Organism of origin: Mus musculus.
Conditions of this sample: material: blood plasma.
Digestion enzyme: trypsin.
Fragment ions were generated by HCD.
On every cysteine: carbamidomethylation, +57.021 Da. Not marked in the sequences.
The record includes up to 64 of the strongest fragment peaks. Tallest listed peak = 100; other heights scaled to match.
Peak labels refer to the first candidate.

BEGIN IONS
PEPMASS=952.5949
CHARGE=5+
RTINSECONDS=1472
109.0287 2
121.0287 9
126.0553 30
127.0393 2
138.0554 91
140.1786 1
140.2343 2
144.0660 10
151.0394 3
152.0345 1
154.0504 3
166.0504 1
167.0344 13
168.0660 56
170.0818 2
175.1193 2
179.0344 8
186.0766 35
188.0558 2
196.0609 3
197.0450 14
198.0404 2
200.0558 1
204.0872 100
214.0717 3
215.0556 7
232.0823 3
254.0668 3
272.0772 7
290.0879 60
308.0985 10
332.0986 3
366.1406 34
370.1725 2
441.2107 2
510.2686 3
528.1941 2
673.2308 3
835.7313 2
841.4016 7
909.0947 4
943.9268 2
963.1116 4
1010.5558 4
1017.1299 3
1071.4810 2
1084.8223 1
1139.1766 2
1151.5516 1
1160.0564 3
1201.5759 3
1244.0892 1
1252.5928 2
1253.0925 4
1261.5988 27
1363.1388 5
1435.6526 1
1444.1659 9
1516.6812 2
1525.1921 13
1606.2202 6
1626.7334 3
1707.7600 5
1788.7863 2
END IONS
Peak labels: nothing assigned
Likeliest peptide: not identified
Precursor neutral mass: 4757.938 Da